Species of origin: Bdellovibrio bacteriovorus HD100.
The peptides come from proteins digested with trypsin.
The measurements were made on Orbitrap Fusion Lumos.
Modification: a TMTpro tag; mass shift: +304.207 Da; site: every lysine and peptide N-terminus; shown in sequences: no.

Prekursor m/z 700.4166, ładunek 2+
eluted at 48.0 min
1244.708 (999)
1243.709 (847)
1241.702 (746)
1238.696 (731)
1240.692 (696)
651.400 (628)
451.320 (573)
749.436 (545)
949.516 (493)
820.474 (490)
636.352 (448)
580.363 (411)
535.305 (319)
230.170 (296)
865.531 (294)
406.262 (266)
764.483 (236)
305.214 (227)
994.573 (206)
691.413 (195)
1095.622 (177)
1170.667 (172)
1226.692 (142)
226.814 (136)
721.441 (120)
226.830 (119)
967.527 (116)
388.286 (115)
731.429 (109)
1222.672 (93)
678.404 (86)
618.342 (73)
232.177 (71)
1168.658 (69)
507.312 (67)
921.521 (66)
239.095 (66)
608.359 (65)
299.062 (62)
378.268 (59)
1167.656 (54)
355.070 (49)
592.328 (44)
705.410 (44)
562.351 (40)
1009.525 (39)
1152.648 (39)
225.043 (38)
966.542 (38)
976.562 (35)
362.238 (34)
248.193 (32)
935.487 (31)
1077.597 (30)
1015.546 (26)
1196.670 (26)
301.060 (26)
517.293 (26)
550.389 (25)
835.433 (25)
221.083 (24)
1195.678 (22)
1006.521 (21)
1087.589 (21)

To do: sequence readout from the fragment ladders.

The precursor is at m/z 700.4166, its charge is 2+, and its neutral mass is 1398.819 Da.

Stepping through the y ions from the C-terminus, beginning from water plus a proton (19.018):
y1 451.320: +432.302 = K(+304.21)
y2 580.363: +129.043 = E
y3 651.400: +71.037 = A
y4 764.483: +113.083 = L/I
y5 865.531: +101.048 = T
y6 994.573: +129.042 = E
The whole peptide (MH+) lies 405.25 above the last y ion, matching T with the terminal +304.21

b series (read from the N-terminus; start 1.007, a proton):
b1 406.262: +405.255 = T with the terminal +304.21
b2 535.305: +129.043 = E
b3 636.352: +101.047 = T
b4 749.436: +113.084 = L/I
b5 820.474: +71.038 = A
b6 949.516: +129.042 = E
From: last b ion; to: whole peptide (MH+ - H2O); difference: 432.30 = K(+304.21)

We match the spectrum to TETLAEK, calculated mass 1398.822 Da. The steps do not tell L from I, so the letters chosen there are not shown by the ladders.

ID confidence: 99%
Identified fragments:
305.21 whole tag
378.27 a1
406.26 b1
451.32 y1
507.31 a2
517.29 b2-H2O
535.31 b2
562.35 y2-H2O
580.36 y2
608.36 a3
618.34 b3-H2O
636.35 b3
651.40 y3
691.41 precursor-H2O++
721.44 a4
731.43 b4-H2O
749.44 b4
764.48 y4
820.47 b5
865.53 y5
921.52 a6
949.52 b6
976.56 y6-H2O
994.57 y6